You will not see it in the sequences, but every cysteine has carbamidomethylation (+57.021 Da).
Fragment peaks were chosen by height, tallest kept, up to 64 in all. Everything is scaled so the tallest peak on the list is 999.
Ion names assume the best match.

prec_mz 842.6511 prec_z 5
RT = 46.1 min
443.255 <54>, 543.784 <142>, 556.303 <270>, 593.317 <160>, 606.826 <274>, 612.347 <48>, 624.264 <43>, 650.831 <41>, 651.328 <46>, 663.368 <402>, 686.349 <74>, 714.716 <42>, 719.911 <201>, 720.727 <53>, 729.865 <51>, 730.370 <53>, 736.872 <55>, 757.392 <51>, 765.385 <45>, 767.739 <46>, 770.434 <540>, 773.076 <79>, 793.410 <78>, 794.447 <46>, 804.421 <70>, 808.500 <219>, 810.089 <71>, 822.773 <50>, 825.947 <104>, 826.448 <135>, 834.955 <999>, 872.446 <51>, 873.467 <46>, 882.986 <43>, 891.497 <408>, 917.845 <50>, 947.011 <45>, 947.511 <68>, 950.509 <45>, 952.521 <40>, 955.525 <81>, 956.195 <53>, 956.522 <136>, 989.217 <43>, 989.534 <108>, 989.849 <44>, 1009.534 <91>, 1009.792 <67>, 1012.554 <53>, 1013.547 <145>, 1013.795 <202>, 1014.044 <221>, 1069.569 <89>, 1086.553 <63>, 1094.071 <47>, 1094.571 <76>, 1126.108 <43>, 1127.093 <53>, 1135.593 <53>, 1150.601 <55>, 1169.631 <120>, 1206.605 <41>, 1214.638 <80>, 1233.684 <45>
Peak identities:
  443.255 y8++
  556.303 y10++
  606.826 y11++
  663.368 y12++
  719.911 y13++
  770.434 y14++
  834.955 y15++
  891.497 y16++
  955.525 y17++
  1012.554 y18++
  1069.569 y19++
  1126.108 y20++
  1169.631 y21++
  1233.684 y22++
  917.845 y25+++
  956.195 y26+++
  989.217 y27+++
  612.347 b6
  952.521 b9
  729.865 b13++
  765.385 b14++
  872.446 b16++
  1150.601 b21++
  1214.638 b22++
  810.089 b22+++
  1094.571 y10-NH3
  825.947 y15-H2O++
  826.448 y15-NH3++
  882.986 y16-NH3++
  947.011 y17-NH3++
  730.370 b13++ isotope
  947.511 y17-NH3++ isotope
  956.522 y26+++ isotope
Peptide candidates: {"SAPSLRPKDYEVDATLKSLNNQIETLLTPEGSRKNPAR": "99%"}
Mods: none
Elemental formula: C181H302N54O61
Monoisotopic mass: 4208.2189 Da
Precursor error: +0.0 ppm
Cleavages seen: 20 of 37
Protein's organism: Homo sapiens
Observed mass: 4208.219 Da
Residues the ladder does not order: S1-R6, P7-D9, Y10-E11, T15-L16, P29-E30, G31-R38

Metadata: Sample origin: Homo sapiens. Sample details: strain: primary adipose-derived stem cells; medium: StemPro E8 serum- and albumin-free medium; time: 24 h preconditioning; method: nanoUPLC C18 reversed phase, Q Exactive Plus, positive mode, label-free. Protein digestion was performed with trypsin. Frag. method: HCD.